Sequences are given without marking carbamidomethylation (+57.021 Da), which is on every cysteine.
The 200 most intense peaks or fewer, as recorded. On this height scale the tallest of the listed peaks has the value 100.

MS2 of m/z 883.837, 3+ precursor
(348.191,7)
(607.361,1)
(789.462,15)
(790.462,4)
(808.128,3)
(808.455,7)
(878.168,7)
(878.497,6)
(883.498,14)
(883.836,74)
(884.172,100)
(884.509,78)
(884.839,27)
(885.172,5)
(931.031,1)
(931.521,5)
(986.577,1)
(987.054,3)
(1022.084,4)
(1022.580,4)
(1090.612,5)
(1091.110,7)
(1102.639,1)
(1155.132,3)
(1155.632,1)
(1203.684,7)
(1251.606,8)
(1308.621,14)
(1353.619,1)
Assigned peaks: {"789.46": "y7", "1102.64": "y10 +GQK", "1203.68": "y11 +T", "1022.08": "y19^2", "1090.61": "y20^2 +H", "1155.13": "y21^2 +E", "607.36": "b5", "931.03": "b17^2", "878.17": "p-NH3^3", "883.84": "p^3", "348.19": "int. VTF", "790.46": "y7 M+1", "878.50": "p-NH3^3 M+1", "884.17": "p^3 M+1", "884.51": "p^3 M+2", "884.84": "p^3 M+3", "1022.58": "y19^2 M+1", "1091.11": "y20^2 M+1", "1155.63": "y21^2 M+1"}
Match: KVIEHAVADLEKITGQKPVVTFAR
How sure: fairly confident
Formula: C120H201N33O34
Calculated monoisotopic mass: 2648.5014 Da
Explained intensity: 85%
Bond coverage: 6 of 23
Protein: Large ribosomal subunit protein uL5 (rplE, Q88QM3)
Precursor neutral mass: 2648.489 Da

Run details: Origin (species): Pseudomonas putida KT2440. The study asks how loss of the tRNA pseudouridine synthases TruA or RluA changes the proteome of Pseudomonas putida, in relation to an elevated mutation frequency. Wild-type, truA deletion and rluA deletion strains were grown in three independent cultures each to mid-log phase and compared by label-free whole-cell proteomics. The sample: strain: PaW85 (KT2440 isogenic); material: whole cells; genotype: rluA deletion; medium: M9 glucose + casamino acids; time: mid-log phase. The digest was prepared with trypsin. Tandem mass spectra were obtained on LTQ Orbitrap XL.